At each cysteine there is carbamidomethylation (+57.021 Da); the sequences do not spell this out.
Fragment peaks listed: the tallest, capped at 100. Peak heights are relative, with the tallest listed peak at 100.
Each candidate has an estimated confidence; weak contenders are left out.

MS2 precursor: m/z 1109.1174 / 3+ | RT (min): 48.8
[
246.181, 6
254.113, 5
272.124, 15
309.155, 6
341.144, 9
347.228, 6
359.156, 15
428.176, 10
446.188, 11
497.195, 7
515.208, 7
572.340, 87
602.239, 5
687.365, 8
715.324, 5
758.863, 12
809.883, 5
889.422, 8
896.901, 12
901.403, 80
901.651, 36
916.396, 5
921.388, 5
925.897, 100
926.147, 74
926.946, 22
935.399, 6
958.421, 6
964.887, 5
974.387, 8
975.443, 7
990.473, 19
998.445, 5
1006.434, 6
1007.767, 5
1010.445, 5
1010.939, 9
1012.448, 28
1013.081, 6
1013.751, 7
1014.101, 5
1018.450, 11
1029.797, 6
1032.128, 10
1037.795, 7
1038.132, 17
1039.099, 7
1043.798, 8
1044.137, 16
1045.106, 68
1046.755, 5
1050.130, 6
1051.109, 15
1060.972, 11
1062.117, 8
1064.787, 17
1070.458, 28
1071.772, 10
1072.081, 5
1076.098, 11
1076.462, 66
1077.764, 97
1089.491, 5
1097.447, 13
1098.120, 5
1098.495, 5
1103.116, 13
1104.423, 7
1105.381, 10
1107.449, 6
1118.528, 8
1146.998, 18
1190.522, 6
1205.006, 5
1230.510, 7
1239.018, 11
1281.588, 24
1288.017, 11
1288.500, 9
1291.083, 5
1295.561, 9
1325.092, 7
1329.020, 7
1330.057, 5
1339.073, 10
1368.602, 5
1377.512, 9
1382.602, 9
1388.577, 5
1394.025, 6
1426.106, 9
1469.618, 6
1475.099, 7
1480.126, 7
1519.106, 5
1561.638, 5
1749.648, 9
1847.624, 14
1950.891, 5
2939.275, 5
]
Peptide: STTSSSSLS(ph)DGDTS(ph)PHHTVYQTSDDPQTVK
Chance of being right: 95%
PTMs: phosphorylation on S9 and phosphorylation on S14 | Monoisotopic mass: 3324.3345 Da | Precursor mass error: -1.2 ppm | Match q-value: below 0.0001 | Order not fixed by the main ion series: S1-S4, S5-L8, S9-D10, G11-D12, P15-H16, H17-V19, S23-D24, P26-Q27, V29-K30
Ion assignments: y2 (246.181); b3-H2O (272.124); int. DPQ (341.144); y3 (347.228); b4-H2O (359.156); b5-H2O (446.188); y5 (572.340); y6 (687.365); y14^2 (809.883); y8 (889.422); y16^2 (926.946); b10-H3PO4 (935.399); y9 (990.473); y17^2 (1010.445); y17^2 isotope (1010.939); y18^2 (1060.972); precursor-H3PO4^3 (1076.462); precursor-H2O^3 (1103.116); b20^2 (1104.423); b12-H3PO4 (1107.449); y10 (1118.528); y20^2 (1146.998); y22-H3PO4^2 (1239.018); y11 (1281.588); y22^2 (1288.017); y23-H3PO4^2 (1295.561); y24-H3PO4^2 (1339.073); b25^2 (1377.512); y25-H3PO4^2 (1382.602); y26-H3PO4^2 (1426.106); y27-H3PO4^2 (1469.618); y26^2 (1475.099)

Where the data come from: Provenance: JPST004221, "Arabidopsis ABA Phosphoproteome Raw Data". Sample source (organism): Arabidopsis thaliana. The study tracks how the Arabidopsis phosphoproteome responds to abscisic acid over time in shoots and roots. Two-week-old wild-type Col-0 seedlings were treated with 50 µM ABA for 0, 15, 30 and 90 min, with three independent biological replicates per condition. The sample: strain: Col-0; genotype: wild type; material: root; treatment: abscisic acid (ABA); dose: 50 µM; time: 0 min; extract: phosphopeptide enrichment (HAMMOC). Proteins were digested with trypsin. Instrument = Q Exactive; fragmentation = HCD.